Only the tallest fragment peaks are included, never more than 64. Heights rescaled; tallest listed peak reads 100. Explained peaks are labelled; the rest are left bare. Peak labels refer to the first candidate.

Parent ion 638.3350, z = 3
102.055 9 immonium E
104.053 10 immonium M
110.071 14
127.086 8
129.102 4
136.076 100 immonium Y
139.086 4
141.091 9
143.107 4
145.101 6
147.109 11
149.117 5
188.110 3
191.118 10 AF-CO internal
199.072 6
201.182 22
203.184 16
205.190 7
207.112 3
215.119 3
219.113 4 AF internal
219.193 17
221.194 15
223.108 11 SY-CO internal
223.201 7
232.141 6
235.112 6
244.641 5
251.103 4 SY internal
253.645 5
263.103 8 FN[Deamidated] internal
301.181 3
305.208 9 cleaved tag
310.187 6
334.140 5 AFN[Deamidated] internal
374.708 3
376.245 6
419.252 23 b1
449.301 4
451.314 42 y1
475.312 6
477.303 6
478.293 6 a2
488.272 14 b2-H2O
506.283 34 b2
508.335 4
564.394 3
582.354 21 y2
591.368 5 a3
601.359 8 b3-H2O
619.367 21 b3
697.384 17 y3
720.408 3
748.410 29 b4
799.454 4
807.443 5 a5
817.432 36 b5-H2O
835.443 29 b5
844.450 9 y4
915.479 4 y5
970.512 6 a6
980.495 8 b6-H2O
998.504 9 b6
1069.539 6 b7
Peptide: [iTRAQ8plex]-NSLESYAFN[Deamidated]MK[iTRAQ8plex]
Confidence in the match: 0.99
Also possible: none
Bonds covered: 10 of 10 | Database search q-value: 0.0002 | Residues the ladder does not order: none

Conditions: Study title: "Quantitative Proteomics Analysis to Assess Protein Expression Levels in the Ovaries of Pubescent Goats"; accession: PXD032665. Organism(s): Capra hircus. The sample: strain: Anhui white goat; material: ovary; itraq mix: prepubertal and pubertal ovaries. Digestion enzyme: trypsin. Acquisition was done on Q Exactive HF.